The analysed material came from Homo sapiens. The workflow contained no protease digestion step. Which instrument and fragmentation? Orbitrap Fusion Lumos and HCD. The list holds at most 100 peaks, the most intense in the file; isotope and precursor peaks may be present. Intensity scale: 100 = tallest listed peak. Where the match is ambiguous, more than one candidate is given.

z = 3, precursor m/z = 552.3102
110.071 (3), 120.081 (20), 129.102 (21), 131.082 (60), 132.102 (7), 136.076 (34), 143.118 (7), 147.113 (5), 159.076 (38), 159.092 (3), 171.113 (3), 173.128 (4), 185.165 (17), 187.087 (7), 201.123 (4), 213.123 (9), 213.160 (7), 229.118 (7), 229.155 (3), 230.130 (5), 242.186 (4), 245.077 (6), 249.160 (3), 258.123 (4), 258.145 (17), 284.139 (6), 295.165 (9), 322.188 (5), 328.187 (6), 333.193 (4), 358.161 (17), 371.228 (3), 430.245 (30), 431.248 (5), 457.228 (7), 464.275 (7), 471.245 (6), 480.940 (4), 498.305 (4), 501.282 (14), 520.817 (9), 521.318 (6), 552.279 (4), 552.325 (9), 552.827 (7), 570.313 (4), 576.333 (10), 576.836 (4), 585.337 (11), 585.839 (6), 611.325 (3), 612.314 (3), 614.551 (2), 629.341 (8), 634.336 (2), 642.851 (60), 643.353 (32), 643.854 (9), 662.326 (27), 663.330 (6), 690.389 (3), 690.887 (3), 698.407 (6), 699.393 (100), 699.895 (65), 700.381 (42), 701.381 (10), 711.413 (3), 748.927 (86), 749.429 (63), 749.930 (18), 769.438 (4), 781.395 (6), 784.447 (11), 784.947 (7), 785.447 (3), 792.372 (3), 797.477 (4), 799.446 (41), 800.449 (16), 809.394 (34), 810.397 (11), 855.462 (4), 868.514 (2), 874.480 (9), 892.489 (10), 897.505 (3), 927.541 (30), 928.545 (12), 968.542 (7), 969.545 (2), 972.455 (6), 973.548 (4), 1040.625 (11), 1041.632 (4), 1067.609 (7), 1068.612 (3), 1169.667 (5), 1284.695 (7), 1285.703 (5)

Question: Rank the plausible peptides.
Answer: SAVLDELKVAQAPWK
How sure: 99%
Runners-up: none found

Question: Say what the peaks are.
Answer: [(699.393, "y(12)²⁺"), (748.927, "y(13)²⁺"), (699.895, "y(12)²⁺ M+1"), (749.429, "y(13)²⁺ M+1"), (642.851, "y(11)²⁺"), (131.082, "a(2)"), (700.381, "y(6)"), (799.446, "y(7)"), (159.076, "b(2)"), (643.353, "y(11)²⁺ M+1"), (927.541, "y(8)"), (430.245, "y(3)"), (129.102, "y(1)-H2O"), (749.930, "y(13)²⁺ M+2"), (258.145, "b(3)"), (358.161, "int(LDE)"), (185.165, "int(VL-CO)"), (800.449, "y(7) M+1"), (501.282, "y(4)"), (928.545, "y(8) M+1"), (1040.625, "y(9)"), (585.337, "y(10)²⁺"), (784.447, "y(14)²⁺"), (701.381, "y(6) M+1"), (576.333, "y(10)-H2O²⁺"), (520.817, "y(9)²⁺"), (643.854, "y(11)²⁺ M+2"), (629.341, "y(5)"), (213.160, "int(VL)"), (229.118, "int(LD)"), (457.228, "int(VLDE)"), (784.947, "y(14)²⁺ M+1"), (1284.695, "y(11)"), (143.118, "int(AV-CO)"), (464.275, "y(8)²⁺"), (245.077, "int(DE)"), (521.318, "y(9)²⁺ M+1"), (585.839, "y(10)²⁺ M+1"), (284.139, "int(PW)"), (328.187, "int(VLD)"), (471.245, "int(LDEL)"), (431.248, "y(3) M+1"), (147.113, "y(1)"), (1285.703, "y(11) M+1"), (1169.667, "y(10)"), (1041.632, "y(9) M+1"), (333.193, "y(2)"), (242.186, "int(LK)"), (201.123, "int(LD-CO)"), (576.836, "y(10)-H2O²⁺ M+1"), (159.092, "immonium W"), (171.113, "int(AV)"), (690.887, "y(12)-H2O²⁺ M+1"), (612.314, "y(5)-NH3"), (371.228, "b(4)"), (785.447, "y(14)²⁺ M+2"), (690.389, "y(12)-H2O²⁺"), (634.336, "y(11)-NH3²⁺")]

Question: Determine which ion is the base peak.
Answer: m/z 699.393 is y(12)²⁺: the last 12 residues (LDELKVAQAPWK), charge 2+.